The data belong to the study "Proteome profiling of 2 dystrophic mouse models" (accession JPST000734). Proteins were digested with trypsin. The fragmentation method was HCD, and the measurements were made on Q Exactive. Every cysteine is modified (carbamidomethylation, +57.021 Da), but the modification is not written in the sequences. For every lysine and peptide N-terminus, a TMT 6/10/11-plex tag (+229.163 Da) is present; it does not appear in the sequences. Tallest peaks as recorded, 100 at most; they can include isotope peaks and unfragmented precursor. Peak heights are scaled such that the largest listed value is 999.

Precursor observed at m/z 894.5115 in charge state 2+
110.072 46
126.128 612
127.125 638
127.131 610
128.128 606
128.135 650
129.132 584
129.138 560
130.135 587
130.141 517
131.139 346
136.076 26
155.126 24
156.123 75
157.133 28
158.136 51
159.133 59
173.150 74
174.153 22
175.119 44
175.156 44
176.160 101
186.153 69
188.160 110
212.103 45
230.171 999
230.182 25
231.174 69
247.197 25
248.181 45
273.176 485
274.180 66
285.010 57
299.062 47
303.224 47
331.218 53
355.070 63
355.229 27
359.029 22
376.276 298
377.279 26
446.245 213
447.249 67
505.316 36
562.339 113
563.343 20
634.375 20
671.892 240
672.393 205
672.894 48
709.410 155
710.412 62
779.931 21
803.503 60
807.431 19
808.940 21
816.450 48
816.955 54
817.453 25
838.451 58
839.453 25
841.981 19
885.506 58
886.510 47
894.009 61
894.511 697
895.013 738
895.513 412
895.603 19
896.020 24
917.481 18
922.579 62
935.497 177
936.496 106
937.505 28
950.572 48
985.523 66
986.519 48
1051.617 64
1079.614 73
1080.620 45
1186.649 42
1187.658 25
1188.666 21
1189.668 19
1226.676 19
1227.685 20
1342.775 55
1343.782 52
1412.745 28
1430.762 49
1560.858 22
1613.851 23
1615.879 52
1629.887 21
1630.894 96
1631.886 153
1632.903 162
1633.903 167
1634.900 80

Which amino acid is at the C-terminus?
Lysine (K)

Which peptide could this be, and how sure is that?
TDKFEFGEK
Confidence: almost certain

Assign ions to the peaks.
126.13 (reporter) | 127.13 (reporter) | 127.13 (reporter) | 128.13 (reporter) | 128.14 (reporter) | 129.13 (reporter) | 129.14 (reporter) | 130.14 (reporter) | 130.14 (reporter) | 131.14 (reporter) | 230.17 (cleaved tag) | 231.17 (cleaved tag+i) | 303.22 (a1) | 331.22 (b1) | 376.28 (y1) | 377.28 (y1+i) | 446.25 (b2) | 447.25 (b2+i) | 505.32 (y2) | 562.34 (y3) | 563.34 (y3+i) | 634.38 (internal-KFE) | 671.89 (y7(2+)) | 672.39 (y7(2+)+i) | 672.89 (y7(2+)+2i) | 709.41 (y4) | 710.41 (y4+i) | 803.50 (b3) | 838.45 (y5) | 839.45 (y5+i) | 885.51 (parent-H2O(2+)) | 894.51 (parent(2+)) | 895.01 (parent(2+)+i) | 895.51 (parent(2+)+2i) | 896.02 (parent(2+)+3i) | 922.58 (a4) | 950.57 (b4) | 985.52 (y6) | 986.52 (y6+i) | 1051.62 (a5) | 1079.61 (b5) | 1080.62 (b5+i) | 1226.68 (b6) | 1227.69 (b6+i) | 1342.78 (y7) | 1343.78 (y7+i) | 1412.75 (b8)